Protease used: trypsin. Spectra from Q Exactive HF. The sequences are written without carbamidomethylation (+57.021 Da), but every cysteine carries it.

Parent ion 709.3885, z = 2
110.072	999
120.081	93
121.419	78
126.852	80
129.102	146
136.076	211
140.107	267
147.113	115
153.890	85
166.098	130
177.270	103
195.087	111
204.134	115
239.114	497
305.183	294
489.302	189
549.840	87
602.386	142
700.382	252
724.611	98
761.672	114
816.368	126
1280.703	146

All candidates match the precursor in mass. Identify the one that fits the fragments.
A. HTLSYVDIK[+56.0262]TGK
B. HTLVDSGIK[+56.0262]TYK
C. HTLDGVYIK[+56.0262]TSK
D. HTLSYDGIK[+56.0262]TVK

Which one? A, HTLSYVDIK[+56.0262]TGK.

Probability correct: 90%
Annotation:
147.113  y1
204.134  y2
305.183  y3
489.302  y4
602.386  y5
1280.703  y11
239.114  b2
129.102  y1-H2O
700.382  prec-H2O++
110.072  immonium H
136.076  immonium Y